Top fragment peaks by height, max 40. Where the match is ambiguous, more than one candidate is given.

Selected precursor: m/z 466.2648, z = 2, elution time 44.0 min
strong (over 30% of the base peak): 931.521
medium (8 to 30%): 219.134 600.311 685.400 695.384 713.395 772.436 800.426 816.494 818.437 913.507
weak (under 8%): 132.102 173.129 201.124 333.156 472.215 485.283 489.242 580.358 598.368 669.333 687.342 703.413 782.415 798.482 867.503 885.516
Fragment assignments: 132.102: y1 +L, 219.134: y2 +S, 816.494: y7, 472.215: b4, 600.311: b5 +K, 713.395: b6 +I, 800.426: b7 +S, 201.124: y2-H2O, 798.482: y7-H2O, 695.384: b6-H2O, 782.415: b7-H2O, 685.400: a6, 772.436: a7, 931.521: precursor, 485.283: int. AREK
Best hit: DAREKISL [0.99]
Modifications: none | Formula: C39H70N12O14 | Mass error: +1.7 ppm | Matched intensity: 81% | Taxon: Homo sapiens | Measured neutral mass: 930.515 Da

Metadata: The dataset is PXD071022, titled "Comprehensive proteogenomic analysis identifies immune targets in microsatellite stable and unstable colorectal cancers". Origin (species): Homo sapiens. Experimental condition: material: primary tumor tissue (colon); clinical group: colorectal adenocarcinoma; extract: HLA class I peptides (W6/32 immunoprecipitation). Measurement was carried out with no protease digestion. Acquisition instrument: Orbitrap Ascend.